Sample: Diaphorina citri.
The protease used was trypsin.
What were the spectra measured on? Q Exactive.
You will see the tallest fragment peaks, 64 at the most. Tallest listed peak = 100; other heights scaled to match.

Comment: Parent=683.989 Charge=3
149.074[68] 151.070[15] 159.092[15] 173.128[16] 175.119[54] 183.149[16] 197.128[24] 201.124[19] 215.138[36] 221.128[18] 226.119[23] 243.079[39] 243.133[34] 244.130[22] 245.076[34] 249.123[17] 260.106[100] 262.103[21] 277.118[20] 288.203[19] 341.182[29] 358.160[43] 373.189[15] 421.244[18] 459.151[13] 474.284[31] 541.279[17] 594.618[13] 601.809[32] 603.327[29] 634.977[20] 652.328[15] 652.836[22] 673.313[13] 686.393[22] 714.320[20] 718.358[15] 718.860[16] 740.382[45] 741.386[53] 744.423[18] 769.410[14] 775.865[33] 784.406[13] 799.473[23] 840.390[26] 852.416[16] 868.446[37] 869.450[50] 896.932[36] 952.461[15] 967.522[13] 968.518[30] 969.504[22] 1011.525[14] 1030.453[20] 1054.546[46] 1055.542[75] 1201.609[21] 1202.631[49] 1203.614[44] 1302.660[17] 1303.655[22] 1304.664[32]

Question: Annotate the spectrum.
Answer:
159.092 → imm(W)
175.119 → y1
243.079 → b2-NH3
260.106 → b2
288.203 → y2
358.160 → int. LED
373.189 → b3
474.284 → y3
603.327 → y4
740.382 → y5
868.446 → y6
967.522 → y7
1054.546 → y8
1201.609 → y9
1302.660 → y10
1303.655 → y10 isotope
1304.664 → y10 2nd isotope

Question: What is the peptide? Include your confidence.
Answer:
1) MQLEDMTFSVQHEWIR [99%]

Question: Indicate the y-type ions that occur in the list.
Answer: y1, y2, y3, y4, y5, y6, y7, y8, y9 and y10.

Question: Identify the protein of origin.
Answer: Mitochondrial-processing peptidase subunit beta (LOC103512280, A0A1S3D669), residues 269 to 284; number of other genes with the same peptide: 1.